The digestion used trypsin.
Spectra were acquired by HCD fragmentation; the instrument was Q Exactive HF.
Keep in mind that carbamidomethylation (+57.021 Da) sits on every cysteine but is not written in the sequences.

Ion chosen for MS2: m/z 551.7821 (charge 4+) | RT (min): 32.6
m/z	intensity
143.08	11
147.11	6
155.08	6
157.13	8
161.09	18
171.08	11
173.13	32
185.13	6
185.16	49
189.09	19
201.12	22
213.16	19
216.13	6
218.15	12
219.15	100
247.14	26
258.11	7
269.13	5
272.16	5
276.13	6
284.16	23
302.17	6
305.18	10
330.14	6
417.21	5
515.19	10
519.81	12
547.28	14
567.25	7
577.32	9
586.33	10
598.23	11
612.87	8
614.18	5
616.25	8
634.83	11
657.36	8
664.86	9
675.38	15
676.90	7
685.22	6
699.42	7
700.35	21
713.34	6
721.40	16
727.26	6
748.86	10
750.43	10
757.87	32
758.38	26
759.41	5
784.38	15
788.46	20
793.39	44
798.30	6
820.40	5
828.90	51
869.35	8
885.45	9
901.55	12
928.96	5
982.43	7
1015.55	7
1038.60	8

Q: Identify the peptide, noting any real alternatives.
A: FVTSLAADMDDHILKNQSKA, probability 99%

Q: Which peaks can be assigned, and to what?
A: 143.08 [internal AA] | 157.13 [internal LA-CO] | 161.09 [internal TS-CO] | 171.08 [internal TS-H2O] | 185.13 [internal LA] | 189.09 [internal TS] | 201.12 [y2-NH3] | 216.13 [internal SK] | 218.15 [y2] | 219.15 [a2] | 247.14 [b2] | 258.11 [internal AAD] | 272.16 [internal SLA] | 284.16 [internal TSL-H2O] | 302.17 [internal TSL] | 305.18 [y3] | 417.21 [b4-H2O] | 519.81 [y9++] | 547.28 [y5] | 577.32 [y10++] | 634.83 [y11++] | 657.36 [y6-H2O] | 675.38 [y6] | 700.35 [y12++] | 748.86 [y13-H2O++] | 757.87 [y13++] | 784.38 [y14-H2O++] | 788.46 [y7] | 793.39 [y14++] | 828.90 [y15++] | 885.45 [y16++] | 901.55 [y8] | 928.96 [y17++] | 1038.60 [y9]

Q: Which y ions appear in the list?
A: y2, y3, y5, y6, y7, y8, y9, y10, y11, y12, y13, y14, y15, y16 and y17.

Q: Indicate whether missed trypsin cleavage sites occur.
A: Uncut after K15 and K19; total 2.